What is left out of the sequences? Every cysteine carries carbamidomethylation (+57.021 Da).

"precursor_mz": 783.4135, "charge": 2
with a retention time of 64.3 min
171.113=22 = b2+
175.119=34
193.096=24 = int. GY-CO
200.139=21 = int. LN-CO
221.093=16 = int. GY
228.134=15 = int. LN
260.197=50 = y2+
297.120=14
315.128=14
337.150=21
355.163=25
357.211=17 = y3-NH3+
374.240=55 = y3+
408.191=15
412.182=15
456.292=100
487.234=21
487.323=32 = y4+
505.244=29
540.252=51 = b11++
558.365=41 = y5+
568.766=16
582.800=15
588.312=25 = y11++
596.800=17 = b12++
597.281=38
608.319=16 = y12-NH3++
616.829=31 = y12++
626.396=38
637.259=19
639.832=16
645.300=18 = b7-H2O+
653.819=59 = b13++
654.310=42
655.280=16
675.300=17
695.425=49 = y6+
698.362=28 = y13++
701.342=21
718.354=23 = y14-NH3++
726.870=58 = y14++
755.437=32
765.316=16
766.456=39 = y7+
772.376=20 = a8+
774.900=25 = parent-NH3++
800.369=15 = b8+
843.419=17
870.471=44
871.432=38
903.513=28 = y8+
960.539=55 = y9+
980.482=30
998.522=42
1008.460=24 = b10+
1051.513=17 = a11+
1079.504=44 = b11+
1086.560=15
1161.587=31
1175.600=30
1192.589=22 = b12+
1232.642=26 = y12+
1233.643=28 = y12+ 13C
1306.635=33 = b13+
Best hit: IGYGSQGHAHALNLK
Reliability: 99%
Could also be: nothing close
Chemical formula: C69H108N22O20
Calculated monoisotopic mass: 1564.8110 Da
Mass error: +0.9 ppm
Share of listed intensity explained: 56%
Backbone bonds with an ion: 12 of 14
Source protein: Ketol-acid reductoisomerase (NADP(+)) (ilvC, Q1LPX7)
Location: 22-36
Taxon: Cupriavidus metallidurans

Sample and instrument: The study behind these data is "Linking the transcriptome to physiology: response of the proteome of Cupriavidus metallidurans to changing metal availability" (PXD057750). In terms of species, the sample is from Cupriavidus metallidurans CH34. Sample details: medium: Tris-buffered mineral salt medium with sodium gluconate. The digestion used trypsin. Acquisition: HCD on Orbitrap Exploris 480.